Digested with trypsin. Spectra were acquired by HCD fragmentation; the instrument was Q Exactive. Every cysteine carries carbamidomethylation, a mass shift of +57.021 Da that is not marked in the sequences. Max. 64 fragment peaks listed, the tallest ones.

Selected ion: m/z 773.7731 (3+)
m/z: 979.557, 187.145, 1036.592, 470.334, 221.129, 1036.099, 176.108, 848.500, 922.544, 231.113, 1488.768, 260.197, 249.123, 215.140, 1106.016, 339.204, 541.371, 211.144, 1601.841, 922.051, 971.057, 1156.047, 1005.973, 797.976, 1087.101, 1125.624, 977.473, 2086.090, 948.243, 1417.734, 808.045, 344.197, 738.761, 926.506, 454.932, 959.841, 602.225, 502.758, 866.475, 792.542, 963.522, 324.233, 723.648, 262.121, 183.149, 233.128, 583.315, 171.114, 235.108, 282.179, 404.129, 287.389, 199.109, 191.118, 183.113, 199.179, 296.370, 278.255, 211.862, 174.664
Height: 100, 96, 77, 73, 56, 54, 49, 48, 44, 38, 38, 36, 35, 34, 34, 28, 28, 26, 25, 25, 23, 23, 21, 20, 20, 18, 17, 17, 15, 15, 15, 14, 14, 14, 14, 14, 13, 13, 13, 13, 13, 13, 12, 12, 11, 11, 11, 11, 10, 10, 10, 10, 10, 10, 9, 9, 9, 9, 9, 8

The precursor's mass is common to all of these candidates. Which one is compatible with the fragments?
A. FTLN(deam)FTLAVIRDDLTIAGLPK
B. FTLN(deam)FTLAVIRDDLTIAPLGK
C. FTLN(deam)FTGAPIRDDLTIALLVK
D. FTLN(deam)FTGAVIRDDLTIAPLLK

D.

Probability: 95%
Peak labels: 171.11 is int. AV; 183.15 is int. PL-CO; 187.15 is y3++; 211.14 is int. PL; 215.14 is int. TL; 221.13 is a2; 231.11 is b2-H2O; 249.12 is b2; 260.20 is y2; 282.18 is int. IAP; 344.20 is b3-H2O; 470.33 is y4; 541.37 is y5; 797.98 is y15++; 848.50 is y16++; 922.05 is y17++; 979.56 is y18++; 1036.10 is y19++; 1036.59 is y19++ iso1; 1087.10 is b20++